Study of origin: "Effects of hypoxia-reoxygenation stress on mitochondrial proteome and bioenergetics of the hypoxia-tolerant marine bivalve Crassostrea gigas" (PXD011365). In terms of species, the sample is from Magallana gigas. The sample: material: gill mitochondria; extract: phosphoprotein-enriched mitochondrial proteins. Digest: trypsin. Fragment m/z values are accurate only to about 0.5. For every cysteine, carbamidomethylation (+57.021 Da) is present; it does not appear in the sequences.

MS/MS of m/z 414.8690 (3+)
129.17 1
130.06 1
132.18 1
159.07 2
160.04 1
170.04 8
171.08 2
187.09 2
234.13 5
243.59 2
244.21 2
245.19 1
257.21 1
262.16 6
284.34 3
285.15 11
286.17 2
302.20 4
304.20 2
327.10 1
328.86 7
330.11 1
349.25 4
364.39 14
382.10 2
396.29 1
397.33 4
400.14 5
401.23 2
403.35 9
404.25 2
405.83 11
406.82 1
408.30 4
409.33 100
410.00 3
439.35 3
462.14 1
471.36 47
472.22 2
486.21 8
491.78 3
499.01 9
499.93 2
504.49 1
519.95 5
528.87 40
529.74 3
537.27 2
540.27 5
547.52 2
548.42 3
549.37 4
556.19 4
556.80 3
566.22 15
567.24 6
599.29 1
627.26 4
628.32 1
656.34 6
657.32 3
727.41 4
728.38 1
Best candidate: WDDVAGLHMAK
Match confidence: secure
Monoisotopic mass: 1241.5863 Da
Precursor mass error: -0.9 ppm
Explained intensity: 35%
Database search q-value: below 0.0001
Observed mass: 1241.585 Da
Residues the ladder does not order: D3-V4, G6-L7, M9-K11
Peaks accounted for: [(471.36, "y9++"), (528.87, "y10++"), (364.39, "y7++"), (285.15, "b5-H2O++ or b2-NH3"), (486.21, "y4"), (328.86, "y6++"), (656.34, "y6"), (302.20, "b2"), (727.41, "y7"), (349.25, "y3"), (728.38, "y7 M+1")]